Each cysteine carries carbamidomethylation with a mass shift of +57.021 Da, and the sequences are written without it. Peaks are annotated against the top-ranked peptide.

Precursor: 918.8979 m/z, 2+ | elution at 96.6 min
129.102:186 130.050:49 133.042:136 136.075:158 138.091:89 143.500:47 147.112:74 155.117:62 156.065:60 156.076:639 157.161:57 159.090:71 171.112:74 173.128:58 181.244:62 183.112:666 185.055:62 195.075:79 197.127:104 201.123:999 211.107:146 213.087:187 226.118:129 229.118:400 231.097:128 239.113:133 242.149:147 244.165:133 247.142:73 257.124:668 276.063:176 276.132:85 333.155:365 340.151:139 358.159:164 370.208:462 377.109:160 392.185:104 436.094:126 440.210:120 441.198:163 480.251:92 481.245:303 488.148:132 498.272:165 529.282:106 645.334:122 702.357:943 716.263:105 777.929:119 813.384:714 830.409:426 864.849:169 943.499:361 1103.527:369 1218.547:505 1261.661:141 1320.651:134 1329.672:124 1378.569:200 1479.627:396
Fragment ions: y1+ +H 156.076, y2+ +T 257.124, y3+ +L 370.208, y4+ +Q 498.272, y5+ +F 645.334, y6+ +G 702.357, y7+ +Q 830.409, y8+ +L 943.499, y9+ +C 1103.527, y10+ +D 1218.547, y11+ +C 1378.569, y12+ +T 1479.627, b2+ +EV 229.118, b3+ +E 358.159, y2-H2O+ 239.113, y4-H2O+ 480.251, y4-NH3+ 481.245, y7-NH3+ 813.384, b2-H2O+ 211.107, b3-H2O+ 340.151, b4-H2O+ 441.198, b6-H2O+ 716.263, a2+ 201.123, int ET-H2O 213.087, int ET 231.097, int LQ 242.149, int CD 276.063, int FQ 276.132, int QGF 333.155, int TCD 377.109, int CDC 436.094, imm. C(cam) 133.042
Peptide call: EVETCDCLQGFQLTH, 99%
Modifications: only the fixed ones; Molecular formula: C76H117N21O28S2; Calculated mass: 1835.7818 Da; Intensity explained: 75%; Bonds covered: 13 of 14; Peptide ends: one end was not made by the enzyme

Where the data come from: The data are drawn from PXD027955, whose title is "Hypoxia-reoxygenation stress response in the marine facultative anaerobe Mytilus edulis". This one is from Mytilus edulis. Cleaved with trypsin. Source instrument: Q Exactive.